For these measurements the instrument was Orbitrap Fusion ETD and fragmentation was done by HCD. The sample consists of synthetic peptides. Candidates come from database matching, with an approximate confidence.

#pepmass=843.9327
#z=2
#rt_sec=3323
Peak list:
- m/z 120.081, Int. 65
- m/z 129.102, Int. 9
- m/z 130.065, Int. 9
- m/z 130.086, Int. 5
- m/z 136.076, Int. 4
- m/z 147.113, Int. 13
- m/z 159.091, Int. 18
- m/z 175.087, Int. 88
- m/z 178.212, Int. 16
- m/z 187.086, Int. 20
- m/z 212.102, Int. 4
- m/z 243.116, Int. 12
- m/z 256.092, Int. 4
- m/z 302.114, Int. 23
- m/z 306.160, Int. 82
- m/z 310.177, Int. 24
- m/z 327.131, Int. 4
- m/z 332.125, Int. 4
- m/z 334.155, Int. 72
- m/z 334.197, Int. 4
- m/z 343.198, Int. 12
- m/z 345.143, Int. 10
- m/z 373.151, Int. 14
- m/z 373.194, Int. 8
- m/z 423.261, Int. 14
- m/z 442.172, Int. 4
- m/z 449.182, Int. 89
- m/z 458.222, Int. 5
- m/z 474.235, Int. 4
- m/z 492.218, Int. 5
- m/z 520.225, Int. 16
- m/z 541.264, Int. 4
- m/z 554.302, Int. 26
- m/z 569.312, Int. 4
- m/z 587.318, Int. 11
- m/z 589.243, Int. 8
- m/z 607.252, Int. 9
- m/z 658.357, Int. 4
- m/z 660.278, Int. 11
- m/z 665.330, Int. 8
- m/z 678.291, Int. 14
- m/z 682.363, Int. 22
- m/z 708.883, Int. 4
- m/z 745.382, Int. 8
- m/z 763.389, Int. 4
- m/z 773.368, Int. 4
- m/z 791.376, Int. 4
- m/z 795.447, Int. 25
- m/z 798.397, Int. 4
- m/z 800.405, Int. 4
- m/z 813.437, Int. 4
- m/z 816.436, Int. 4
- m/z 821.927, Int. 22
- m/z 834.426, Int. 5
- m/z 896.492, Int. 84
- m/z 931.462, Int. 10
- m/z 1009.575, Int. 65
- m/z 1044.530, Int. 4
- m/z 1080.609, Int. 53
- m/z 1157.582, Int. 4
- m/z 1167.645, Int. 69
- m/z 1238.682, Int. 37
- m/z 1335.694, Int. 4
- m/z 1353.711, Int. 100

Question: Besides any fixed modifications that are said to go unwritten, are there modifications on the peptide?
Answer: No, there is none to report.

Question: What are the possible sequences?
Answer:
1. FWDASAITLQMLYK | 99%

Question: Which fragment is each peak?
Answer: 120.081 imm(F); 129.102 y_1-H2O; 130.086 y_1-NH3; 136.076 imm(Y); 147.113 y_1; 159.091 imm(W); 302.114 int. WD; 306.160 a_2; 310.177 y_2; 334.155 b_2; 343.198 int. TLQ; 345.143 int. DASA; 373.151 int. WDA; 373.194 int. LQM; 423.261 y_3; 449.182 b_3; 474.235 int. TLQM; 492.218 a_4; 520.225 b_4; 554.302 y_4; 589.243 b_5-H2O; 607.252 b_5; 660.278 b_6-H2O; 665.330 y_5-NH3; 678.291 b_6; 682.363 y_5; 763.389 a_7; 773.368 b_7-H2O; 791.376 b_7; 795.447 y_6; 896.492 y_7; 1009.575 y_8; 1080.609 y_9; 1167.645 y_10; 1238.682 y_11; 1335.694 y_12-H2O; 1353.711 y_12

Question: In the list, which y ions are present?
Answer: y1, y2, y3, y4, y5, y6, y7, y8, y9, y10, y11 and y12.

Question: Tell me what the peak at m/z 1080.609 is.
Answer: The signal at m/z 1080.609 is annotated y_9: the last 9 residues (AITLQMLYK), charge 1+.

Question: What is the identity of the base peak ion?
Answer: The ion at m/z 1353.711 is y_12, corresponding to the last 12 residues (DASAITLQMLYK), charge 1+.